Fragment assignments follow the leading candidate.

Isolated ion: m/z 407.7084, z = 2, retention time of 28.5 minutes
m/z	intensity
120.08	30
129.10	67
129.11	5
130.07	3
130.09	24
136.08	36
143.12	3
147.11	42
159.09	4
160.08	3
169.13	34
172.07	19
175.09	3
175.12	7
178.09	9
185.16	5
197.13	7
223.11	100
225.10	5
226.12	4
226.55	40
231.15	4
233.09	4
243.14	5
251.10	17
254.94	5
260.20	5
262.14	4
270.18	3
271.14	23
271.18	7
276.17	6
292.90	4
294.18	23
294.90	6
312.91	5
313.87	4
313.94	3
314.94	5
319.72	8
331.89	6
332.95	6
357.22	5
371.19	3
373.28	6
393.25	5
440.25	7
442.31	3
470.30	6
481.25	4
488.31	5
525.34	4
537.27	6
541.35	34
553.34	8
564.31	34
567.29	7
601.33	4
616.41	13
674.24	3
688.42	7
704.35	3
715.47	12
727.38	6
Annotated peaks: imm F = 120.08, y(1)-H2O = 129.10, y(1)-NH3 = 130.09, imm Y = 136.08, y(1) = 147.11, int. GN = 172.07, a(2) = 223.11, b(2)-H2O = 233.09, b(2) = 251.10, int. GNV = 271.14, y(2)-H2O = 276.17, y(2) = 294.18, y(3) = 393.25, y(5) = 564.31, y(6) = 727.38
Suggested sequence: SYGNVFK
P(correct): 0.98
Mods: none
Calculated mass: 813.4021 Da
Precursor error: +0.2 ppm
Share of listed intensity explained: 56%
Bond coverage: 5 of 6
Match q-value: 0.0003
Residues whose order the peaks leave open: G3-N4

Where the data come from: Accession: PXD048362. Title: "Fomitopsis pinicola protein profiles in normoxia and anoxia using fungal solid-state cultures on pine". Sample: Fomitopsis pinicola. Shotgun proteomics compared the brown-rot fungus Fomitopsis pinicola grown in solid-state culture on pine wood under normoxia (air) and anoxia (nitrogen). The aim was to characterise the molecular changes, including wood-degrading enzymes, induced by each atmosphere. The proteins had been digested by trypsin. Acquired on Orbitrap Exploris 480.